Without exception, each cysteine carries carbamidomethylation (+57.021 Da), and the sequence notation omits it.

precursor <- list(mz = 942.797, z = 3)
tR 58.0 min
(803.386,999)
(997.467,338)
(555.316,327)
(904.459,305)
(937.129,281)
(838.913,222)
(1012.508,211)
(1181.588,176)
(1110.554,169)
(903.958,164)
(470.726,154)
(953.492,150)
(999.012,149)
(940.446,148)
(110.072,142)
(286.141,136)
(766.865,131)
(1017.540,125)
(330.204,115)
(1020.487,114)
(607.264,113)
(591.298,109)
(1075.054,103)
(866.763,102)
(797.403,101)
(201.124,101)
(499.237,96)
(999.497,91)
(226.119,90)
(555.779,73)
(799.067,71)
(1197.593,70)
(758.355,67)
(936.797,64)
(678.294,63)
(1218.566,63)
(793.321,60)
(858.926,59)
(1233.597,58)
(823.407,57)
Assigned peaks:
  607.26 y6
  803.39 y8 +PV
  940.45 y9 +H
  470.73 y9 2+
  997.47 y10 +G
  499.24 y10 2+
  1110.55 y11 +L
  555.78 y11 2+
  1181.59 y12 +A
  591.30 y12 2+
  797.40 y17 2+
  903.96 y19 2+ +NV
  953.49 y20 2+ +V
  1017.54 y21 2+ +K
  1075.05 y22 2+ +D
  1197.59 y24 2+ +NM
  866.76 y26 3+ +GF
  904.46 y27 3+ +L
  286.14 b3 +DLG
  678.29 b6 +FNM
  793.32 b7 +D
  1020.49 b9 +KV
  1233.60 b11 +NV
  766.87 b15 2+
  823.41 b16 2+ +I
  858.93 b17 2+ +A
  1012.51 b20 2+ +LGH
  758.36 b15-NH3 2+
  201.12 a2
  936.80 p-H2O 3+
  937.13 p-NH3 3+
  110.07 immonium H
Top candidate: DLGFNMDKVNVNGGAIALGHPVGASGCR 99%
Modified residues: only the fixed ones | Molecular formula: C119H192N38O38S2 | Calculated mass: 2825.3701 Da | Share of listed intensity explained: 82% | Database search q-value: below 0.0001

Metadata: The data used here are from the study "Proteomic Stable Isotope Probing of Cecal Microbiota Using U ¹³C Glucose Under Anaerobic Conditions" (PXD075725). Conditions of this sample: organism: mouse cecal microbiota; treatment: 100% U-13C glucose labelling; medium: deoxygenated M9 medium with 0.3 g/L sodium thioglycolate; setting: anaerobic incubation. The enzyme used for digestion was trypsin. MS2 spectra: HCD, acquired on Orbitrap Fusion Lumos.